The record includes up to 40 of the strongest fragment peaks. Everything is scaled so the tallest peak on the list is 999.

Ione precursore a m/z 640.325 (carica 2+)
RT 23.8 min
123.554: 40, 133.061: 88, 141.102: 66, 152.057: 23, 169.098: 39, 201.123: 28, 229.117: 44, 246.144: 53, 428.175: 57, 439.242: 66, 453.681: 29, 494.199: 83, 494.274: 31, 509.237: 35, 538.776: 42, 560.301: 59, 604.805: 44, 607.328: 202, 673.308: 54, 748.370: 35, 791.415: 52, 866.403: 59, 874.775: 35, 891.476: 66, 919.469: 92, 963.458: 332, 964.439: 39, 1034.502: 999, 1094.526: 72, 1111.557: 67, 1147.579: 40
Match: APGGRPAPSQDLN
Confidence: 99%
Modifications: none | Formula: C53H86N18O19 | Theoretical neutral mass: 1278.6317 Da | Intensity explained: 72% | Cleavages seen: 8 of 12 | From protein: Solute carrier family 38 member 10 (SLC38A10, Q9HBR0) | Taxon: Homo sapiens | Neutral mass: 1278.635 Da
Identified fragments: 133.061 y1; 141.102 a2; 169.098 b2; 229.117 y2-NH3; 246.144 y2; 428.175 int PSQD; 439.242 b5; 509.237 b11-NH3++; 604.805 y12++; 607.328 b7; 673.308 y6; 791.415 b9; 891.476 a10; 919.469 b10; 1034.502 b11; 1094.526 y11-NH3; 1111.557 y11; 1147.579 b12

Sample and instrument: Species sampled: Homo sapiens. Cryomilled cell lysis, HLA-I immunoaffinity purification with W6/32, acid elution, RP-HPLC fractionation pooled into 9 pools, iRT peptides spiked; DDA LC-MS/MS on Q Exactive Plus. Enzyme field: none; sample not digested.